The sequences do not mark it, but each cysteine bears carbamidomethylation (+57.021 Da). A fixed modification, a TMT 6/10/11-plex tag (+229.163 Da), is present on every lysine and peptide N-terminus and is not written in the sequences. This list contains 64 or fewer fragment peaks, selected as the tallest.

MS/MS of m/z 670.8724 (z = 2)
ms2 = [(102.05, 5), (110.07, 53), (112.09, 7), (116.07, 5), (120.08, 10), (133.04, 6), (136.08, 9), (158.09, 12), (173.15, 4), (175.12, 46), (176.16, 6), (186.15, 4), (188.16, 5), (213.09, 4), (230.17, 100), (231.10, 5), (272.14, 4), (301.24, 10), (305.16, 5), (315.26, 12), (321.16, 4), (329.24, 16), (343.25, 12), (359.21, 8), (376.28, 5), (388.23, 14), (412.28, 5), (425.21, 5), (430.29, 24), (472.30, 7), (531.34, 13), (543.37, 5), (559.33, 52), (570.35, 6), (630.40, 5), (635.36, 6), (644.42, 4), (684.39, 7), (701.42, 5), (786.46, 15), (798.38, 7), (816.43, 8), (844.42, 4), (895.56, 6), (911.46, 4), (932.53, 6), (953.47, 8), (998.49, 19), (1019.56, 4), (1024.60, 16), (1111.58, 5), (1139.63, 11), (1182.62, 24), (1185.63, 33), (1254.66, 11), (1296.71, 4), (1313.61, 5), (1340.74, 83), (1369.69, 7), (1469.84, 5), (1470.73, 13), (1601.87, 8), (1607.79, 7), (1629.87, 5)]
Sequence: ISISTSGGSFR, secure, 99%
Mods: only the fixed ones
Formula: C55[13C]4H98N15[15N]O19
Error: +0.3 ppm
Share of listed intensity explained: 44%
Bond coverage: 7 of 10
Protein: Keratin, type II cytoskeletal 5 (KRT5, P13647)
Position in protein: 74-84
Organism: Homo sapiens
Order not shown by the fragments: T5-G8
Fragment annotation:
- 175.12: y(1)
- 798.38: y(8)
- 911.46: y(9)
- 998.49: y(10)
- 343.25: b(1)
- 430.29: b(2)
- 543.37: b(3)
- 630.40: b(4)
- 932.53: b(8)
- 1019.56: b(9)
- 158.09: y(1)-NH3
- 305.16: y(2)-NH3
- 412.28: b(2)-H2O
- 315.26: a(1)
- 1340.74: precursor
- 112.09: imm R-NH3
- 120.08: imm F
- 230.17: tag ion

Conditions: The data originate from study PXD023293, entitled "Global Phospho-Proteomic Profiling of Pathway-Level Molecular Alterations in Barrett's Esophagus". The material is from Homo sapiens. The sample: material: esophageal biopsy; multiplexed: Barrett's esophagus, paired adjacent normal and non-Barrett's control biopsies. Proteolytic enzyme: trypsin. Instrument = Q Exactive HF-X. These are deconvoluted peaks, so an ion of higher charge, the precursor included, can appear at its 1+ m/z.